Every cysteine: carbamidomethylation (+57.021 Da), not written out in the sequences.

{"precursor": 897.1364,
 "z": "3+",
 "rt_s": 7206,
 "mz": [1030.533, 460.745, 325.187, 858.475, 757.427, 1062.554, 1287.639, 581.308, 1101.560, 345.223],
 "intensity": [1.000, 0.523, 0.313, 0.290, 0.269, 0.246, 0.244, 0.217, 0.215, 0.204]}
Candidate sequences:
1. NPLLPQDAAAAVAGLGEAGDTGGGAAVVAR [0.90]
Modifications: none; Elemental formula: C114H189N35O40; Theoretical neutral mass: 2688.3831 Da; Precursor mass error: +1.6 ppm; Matched intensity: 72%; Backbone bonds with an ion: 7 of 29; Protein match: FAD-binding PCMH-type domain-containing protein (CHLRE_08g370550v5, A0A2K3DH85); Location: 325-354; Measured neutral mass: 2688.387 Da
Peak labels: y(3) at 345.223; y(9) at 757.427; y(10) at 858.475; y(12) at 1030.533; y(13) at 1101.560; b(3) at 325.187; b(11) at 1062.554

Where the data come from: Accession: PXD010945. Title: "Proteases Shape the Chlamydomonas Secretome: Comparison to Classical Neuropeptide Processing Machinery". Sample origin: Chlamydomonas reinhardtii. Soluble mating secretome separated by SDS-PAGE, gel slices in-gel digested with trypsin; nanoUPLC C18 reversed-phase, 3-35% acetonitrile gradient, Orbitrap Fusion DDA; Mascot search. Conditions of this sample: material: soluble secretome of mating gametes; extract: SDS-PAGE gel slice, tryptic digest. Protein digestion was performed with trypsin. Spectra from Orbitrap Fusion.